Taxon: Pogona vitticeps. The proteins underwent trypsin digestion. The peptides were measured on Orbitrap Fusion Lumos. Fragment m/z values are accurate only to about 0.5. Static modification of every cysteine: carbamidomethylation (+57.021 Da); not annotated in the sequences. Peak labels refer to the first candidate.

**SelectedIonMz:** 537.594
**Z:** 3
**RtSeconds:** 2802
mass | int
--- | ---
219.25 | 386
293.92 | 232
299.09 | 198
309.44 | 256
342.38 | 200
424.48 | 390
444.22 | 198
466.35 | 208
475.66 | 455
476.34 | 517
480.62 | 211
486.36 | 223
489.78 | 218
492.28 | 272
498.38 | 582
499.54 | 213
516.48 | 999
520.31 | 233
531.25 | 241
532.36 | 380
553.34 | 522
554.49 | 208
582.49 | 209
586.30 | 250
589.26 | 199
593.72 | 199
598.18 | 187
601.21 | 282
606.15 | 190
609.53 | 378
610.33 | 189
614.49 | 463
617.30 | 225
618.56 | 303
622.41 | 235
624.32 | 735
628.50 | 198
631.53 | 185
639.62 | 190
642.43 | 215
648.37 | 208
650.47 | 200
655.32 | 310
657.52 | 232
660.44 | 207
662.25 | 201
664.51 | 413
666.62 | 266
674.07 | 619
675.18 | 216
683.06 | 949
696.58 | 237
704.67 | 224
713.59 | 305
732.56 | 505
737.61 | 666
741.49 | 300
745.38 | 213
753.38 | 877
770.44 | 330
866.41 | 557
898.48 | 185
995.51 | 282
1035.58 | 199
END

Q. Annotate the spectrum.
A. 683.06 = y11++; 753.38 = y6; 624.32 = y5; 866.41 = y7; 553.34 = y4; 732.56 = y12++; 219.25 = a2; 618.56 = y10++; 617.30 = b5; 745.38 = b6; 466.35 = y3

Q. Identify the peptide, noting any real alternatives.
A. {"M(+15.99)VEQLKIEASMCR": "99%"}

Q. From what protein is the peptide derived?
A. Guanine nucleotide-binding protein subunit gamma (GNG3, A0A6J0TZN0), residues 19 to 31.

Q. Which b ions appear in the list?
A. b5 and b6.

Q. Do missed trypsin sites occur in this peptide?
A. Yes, 1; the enzyme did not cut after K6.

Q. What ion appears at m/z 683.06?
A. Ion y11++ is the peak at m/z 683.06: the last 11 residues (EQLKIEASMCR), charge 2+.